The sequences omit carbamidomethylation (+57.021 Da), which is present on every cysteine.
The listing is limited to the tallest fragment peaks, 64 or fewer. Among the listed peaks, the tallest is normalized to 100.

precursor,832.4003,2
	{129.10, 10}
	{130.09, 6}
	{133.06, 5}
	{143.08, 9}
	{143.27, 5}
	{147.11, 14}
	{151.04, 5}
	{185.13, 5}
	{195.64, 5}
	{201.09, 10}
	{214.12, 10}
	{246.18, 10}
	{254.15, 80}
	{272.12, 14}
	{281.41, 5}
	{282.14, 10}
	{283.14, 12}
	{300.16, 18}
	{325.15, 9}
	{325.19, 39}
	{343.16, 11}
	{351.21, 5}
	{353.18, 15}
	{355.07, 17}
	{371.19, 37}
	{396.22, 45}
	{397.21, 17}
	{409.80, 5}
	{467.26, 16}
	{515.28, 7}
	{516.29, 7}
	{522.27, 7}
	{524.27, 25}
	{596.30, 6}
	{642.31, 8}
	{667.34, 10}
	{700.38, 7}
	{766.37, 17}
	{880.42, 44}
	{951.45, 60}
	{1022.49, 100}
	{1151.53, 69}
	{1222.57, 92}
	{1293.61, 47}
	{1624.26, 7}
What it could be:
1) AS[Formyl]LAAAEAANNQDYVK: about even, 60%
2) [Formyl]-ASLAAAEAANNQDYVK: less likely, 20%
3) something unlisted: less likely, 20%
Ions assigned for the first candidate:
147.11: y1
246.18: y2
524.27: y4
766.37: y6
880.42: y7
951.45: y8
1022.49: y9
1151.53: y10
1222.57: y11
1293.61: y12
300.16: b3
371.19: b4
642.31: b7
129.10: y1-H2O
130.09: y1-NH3
282.14: b3-H2O
353.18: b4-H2O
143.08: int(AA)
185.13: int(LA)
201.09: int(AE)
214.12: int(AAA)
272.12: int(AAE)
343.16: int(AAAE)

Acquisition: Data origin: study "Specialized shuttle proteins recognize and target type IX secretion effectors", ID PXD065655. The sample comes from Flavobacterium johnsoniae. Sample details: strain: CJ1827 (streptomycin-resistant derivative of ATCC 17061); material: cell lysate; medium: Casitone Yeast Extract (CYE); extract: anti-GFP co-immunoprecipitation after DSSO cross-linking. Digestion enzyme: trypsin. The peptides were measured on Q Exactive Plus. Processing: isotope clusters collapsed and converted to charge 1; other peaks left as measured.